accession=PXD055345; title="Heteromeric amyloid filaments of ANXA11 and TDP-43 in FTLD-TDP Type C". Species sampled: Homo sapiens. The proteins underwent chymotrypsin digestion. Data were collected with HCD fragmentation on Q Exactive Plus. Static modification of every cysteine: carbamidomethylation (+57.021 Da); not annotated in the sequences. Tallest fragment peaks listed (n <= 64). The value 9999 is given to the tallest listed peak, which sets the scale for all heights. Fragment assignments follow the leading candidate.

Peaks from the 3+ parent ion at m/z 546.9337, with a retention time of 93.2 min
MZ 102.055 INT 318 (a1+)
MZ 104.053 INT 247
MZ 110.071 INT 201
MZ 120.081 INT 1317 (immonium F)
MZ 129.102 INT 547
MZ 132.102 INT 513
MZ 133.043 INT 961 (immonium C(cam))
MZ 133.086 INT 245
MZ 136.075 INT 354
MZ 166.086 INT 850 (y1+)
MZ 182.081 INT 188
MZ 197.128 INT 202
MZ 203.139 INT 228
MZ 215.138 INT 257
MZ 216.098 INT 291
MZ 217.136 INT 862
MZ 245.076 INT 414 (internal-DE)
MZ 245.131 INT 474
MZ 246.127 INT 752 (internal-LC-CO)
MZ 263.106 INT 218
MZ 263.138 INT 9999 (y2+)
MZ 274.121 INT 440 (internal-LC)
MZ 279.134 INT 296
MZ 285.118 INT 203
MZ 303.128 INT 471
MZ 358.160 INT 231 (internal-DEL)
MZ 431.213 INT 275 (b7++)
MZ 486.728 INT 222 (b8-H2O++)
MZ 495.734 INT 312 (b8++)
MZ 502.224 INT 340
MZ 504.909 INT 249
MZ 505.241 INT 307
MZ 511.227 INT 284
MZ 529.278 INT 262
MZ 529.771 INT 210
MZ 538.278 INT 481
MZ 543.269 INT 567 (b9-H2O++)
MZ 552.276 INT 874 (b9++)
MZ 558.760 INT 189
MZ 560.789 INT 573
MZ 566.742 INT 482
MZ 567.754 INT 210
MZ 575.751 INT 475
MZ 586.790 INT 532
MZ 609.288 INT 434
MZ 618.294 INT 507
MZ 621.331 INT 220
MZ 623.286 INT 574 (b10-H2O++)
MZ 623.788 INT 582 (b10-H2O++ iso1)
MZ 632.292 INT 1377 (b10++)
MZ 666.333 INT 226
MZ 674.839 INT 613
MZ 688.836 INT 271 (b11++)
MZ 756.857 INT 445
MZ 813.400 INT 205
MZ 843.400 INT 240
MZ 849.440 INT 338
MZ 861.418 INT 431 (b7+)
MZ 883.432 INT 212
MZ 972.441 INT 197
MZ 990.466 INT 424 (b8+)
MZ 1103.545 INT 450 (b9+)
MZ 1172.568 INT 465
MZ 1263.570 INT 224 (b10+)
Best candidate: EGRKQFDELCIPF
Probability: 99%
Not ruled out: none
Modified residues: only the fixed ones
Theoretical neutral mass: 1637.7872 Da
Precursor error: -4.8 ppm
Matched intensity: 60%
Cleavages seen: 6 of 12
Organism: Homo sapiens
Observed mass: 1637.779 Da